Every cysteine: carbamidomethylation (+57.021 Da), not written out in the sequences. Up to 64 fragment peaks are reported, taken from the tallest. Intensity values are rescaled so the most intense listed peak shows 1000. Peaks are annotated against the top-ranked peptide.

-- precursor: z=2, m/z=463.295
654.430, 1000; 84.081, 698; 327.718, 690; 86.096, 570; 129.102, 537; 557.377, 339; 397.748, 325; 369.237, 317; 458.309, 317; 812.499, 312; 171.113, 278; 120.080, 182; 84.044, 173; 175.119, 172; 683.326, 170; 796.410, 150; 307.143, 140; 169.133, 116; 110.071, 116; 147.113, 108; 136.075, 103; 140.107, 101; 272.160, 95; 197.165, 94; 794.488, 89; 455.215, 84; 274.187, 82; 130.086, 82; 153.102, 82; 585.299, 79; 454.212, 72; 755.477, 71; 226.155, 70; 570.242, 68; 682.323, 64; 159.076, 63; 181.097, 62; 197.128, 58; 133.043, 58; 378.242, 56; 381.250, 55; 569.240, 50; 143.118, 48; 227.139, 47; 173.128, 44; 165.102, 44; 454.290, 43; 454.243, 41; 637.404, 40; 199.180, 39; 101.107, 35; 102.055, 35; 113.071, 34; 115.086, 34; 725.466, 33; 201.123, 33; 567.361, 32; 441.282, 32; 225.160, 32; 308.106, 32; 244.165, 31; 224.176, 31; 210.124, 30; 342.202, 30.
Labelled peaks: 175.119 [y1+], 274.187 [y2+], 458.309 [y3+], 557.377 [y4+], 654.430 [y5+], 327.718 [y5++], 755.477 [y6+], 378.242 [y6++], 812.499 [y7+], 171.113 [b2+], 272.160 [b3+], 441.282 [y3-NH3+], 637.404 [y5-NH3+], 369.237 [y6-H2O++], 794.488 [y7-H2O+], 397.748 [y7-H2O++], 153.102 [b2-H2O+], 143.118 [a2+], 244.165 [a3+], 454.290 [p-H2O++], 159.076 [int. GT], 169.133 [int. PV-CO], 197.128 [int. PV], 381.250 [int. PVK(prop)], 86.096 [Imm-L/I]
Putative peptide: IGTPVK(prop)VR
Certainty: 0.90
Theoretical neutral mass: 924.5757 Da
Matched intensity: 58%
Bonds covered: 7 of 7
Protein match: Heat shock protein 105 kDa (HSPH1, Q92598)
Protein positions: 698-705
Organism: Homo sapiens

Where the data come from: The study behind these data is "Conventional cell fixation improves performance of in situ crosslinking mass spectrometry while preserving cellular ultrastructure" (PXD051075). The study covers Escherichia coli and Homo sapiens. Conditions of this sample: strain: A549; material: cells; treatment: no fixation; dose: 1 mM labeling reagent; time: 30 min labeling; medium: Ham's F-12K with 10% FBS. Cleaved with trypsin. Instrument = Orbitrap Eclipse; fragmentation = HCD.